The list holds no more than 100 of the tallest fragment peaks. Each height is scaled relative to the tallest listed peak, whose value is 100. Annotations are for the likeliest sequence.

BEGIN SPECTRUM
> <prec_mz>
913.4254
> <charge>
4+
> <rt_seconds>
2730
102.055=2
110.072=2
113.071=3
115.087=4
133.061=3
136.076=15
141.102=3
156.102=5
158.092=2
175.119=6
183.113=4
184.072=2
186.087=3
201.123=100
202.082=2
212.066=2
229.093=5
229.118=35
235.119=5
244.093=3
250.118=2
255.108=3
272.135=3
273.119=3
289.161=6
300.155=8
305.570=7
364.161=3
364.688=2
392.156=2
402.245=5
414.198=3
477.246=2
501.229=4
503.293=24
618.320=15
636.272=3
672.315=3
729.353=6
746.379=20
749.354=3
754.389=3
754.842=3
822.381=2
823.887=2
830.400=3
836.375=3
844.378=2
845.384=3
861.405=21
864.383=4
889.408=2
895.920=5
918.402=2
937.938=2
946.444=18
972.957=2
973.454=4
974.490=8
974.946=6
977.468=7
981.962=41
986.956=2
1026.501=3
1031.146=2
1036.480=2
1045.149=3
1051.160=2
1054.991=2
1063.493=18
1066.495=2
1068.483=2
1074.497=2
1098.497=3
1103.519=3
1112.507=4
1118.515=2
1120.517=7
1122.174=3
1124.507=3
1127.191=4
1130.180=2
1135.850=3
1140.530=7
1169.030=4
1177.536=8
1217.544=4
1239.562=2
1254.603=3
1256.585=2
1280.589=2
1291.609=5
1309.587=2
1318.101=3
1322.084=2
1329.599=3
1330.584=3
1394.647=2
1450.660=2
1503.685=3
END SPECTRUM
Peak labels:
imm. E: 102.055
imm. H: 110.072
imm. Y: 136.076
y(1)-NH3: 158.092
y(1): 175.119
internal NS-H2O: 184.072
internal AN: 186.087
a(2): 201.123
internal NS: 202.082
internal NN: 229.093
b(2): 229.118
internal PH: 235.119
internal DQ: 244.093
internal ANS-H2O: 255.108
y(2)-NH3: 272.135
internal ANS: 273.119
y(2): 289.161
b(3): 300.155
internal PHE: 364.161
y(6)-H2O^2: 364.688
internal NNY: 392.156
y(3): 402.245
b(4): 414.198
internal PHEL: 477.246
b(5): 501.229
y(4): 503.293
y(5): 618.320
y(6)-NH3: 729.353
y(6): 746.379
b(13)-NH3^2: 754.842
y(14)^2: 830.400
b(14)-NH3^2: 836.375
y(7)-NH3: 844.378
y(7): 861.405
b(8): 864.383
y(15)^2: 895.920
y(16)-NH3^2: 937.938
y(16)^2: 946.444
y(17)-H2O^2: 972.957
y(17)-NH3^2: 973.454
y(8): 974.490
b(9): 977.468
y(17)^2: 981.962
y(18)^2: 1063.493
b(18)^2: 1074.497
y(19)^2: 1120.517
b(10): 1140.530
y(20)-NH3^2: 1169.030
y(20)^2: 1177.536
b(11)-NH3: 1280.589
y(11): 1291.609
b(23)-NH3^2: 1330.584
y(13): 1503.685
Ranked matches:
1. DIANSPHELYR[Deamidated]NNYATMRPDSTEIDQDTINR - high
Formula: C152H236N46O57S; Calculated mass: 3649.6703 Da; Precursor mass error: +0.6 ppm; Organism: Mus musculus; Precursor neutral mass: 3649.672 Da; Residues whose order the peaks leave open: D1-I2, P6-E8, P19-D20, S21-E23

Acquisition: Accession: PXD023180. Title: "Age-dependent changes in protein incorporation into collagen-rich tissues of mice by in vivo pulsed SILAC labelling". Sample from Mus musculus. The sample: treatment: pulsed SILAC heavy lysine diet. The digestion used trypsin. Acquired with HCD fragmentation.